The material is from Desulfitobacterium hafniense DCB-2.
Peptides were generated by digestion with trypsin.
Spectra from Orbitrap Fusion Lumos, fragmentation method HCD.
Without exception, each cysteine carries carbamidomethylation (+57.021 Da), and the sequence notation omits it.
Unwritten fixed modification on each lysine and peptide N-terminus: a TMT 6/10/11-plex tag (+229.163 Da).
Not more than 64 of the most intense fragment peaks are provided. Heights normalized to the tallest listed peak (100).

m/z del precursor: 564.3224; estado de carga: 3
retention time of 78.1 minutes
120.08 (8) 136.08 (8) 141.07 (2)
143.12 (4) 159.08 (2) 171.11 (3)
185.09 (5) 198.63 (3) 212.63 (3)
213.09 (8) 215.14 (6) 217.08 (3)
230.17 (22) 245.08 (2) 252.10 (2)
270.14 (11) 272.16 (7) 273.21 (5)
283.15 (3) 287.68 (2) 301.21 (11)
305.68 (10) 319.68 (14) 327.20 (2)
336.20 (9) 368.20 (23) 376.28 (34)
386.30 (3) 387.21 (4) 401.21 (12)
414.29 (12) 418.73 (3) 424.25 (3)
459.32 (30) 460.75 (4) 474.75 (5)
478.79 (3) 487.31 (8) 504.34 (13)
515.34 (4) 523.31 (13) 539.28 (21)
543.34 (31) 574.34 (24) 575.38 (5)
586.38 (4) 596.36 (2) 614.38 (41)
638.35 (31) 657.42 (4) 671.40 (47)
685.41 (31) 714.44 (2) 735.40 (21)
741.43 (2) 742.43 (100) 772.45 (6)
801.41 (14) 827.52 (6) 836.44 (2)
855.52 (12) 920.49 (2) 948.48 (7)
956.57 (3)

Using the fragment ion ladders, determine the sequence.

Precursor m/z 564.3224 at 3+ works out to 1689.945 Da neutral mass.

y fragments, read from the C-terminus, starting with one water and one proton (19.018):
y1 376.28: +357.26 = K(+229.16)
y2 523.31: +147.03 = M(+15.99)
y3 638.35: +115.04 = D
y4 735.40: +97.05 = P
y5 836.44: +101.04 = T
Step from the final y ion to the whole peptide (MH+): 854.51 = an unassigned stretch

We read the b series from the N-terminus, starting from a proton (1.007):
b1 301.21: +300.20 = A with the terminal +229.16
b2 414.29: +113.08 = L/I
b3 543.34: +129.05 = E
b4 614.38: +71.04 = A
b5 685.41: +71.03 = A
b6 742.43: +57.02 = G
b7 855.52: +113.09 = L/I
b8 956.57: +101.05 = T

Answer: the peptide is AIEAAGITPDM(ox)K, with calculated mass 1689.938 Da. Note that the steps do not separate L from I.

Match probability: 99%
Ion assignments: b6 (742.43); y4-64 (671.40); b4 (614.38); y1 (376.28); b3 (543.34); b5 (685.41); y3 (638.35); y2-64 (459.32); y3-64 (574.34); y4^2 (368.20); intact tag (230.17); y4 (735.40); y3^2 (319.68); y2 (523.31); b2 (414.29); b7 (855.52); b1 (301.21); y4-64^2 (336.20); int. PD (213.09); int. GIT (272.16); a7 (827.52); int. IT (215.14); y5-64 (772.45); int. PD-28 (185.09); a1 (273.21); a4 (586.38); a5 (657.42); a3 (515.34); int. GI-28 (143.12); a2 (386.30); int. GI (171.11); y5^2 (418.73); b8 (956.57); a6 (714.44); y3-64^2 (287.68); y5 (836.44); b4-18 (596.36)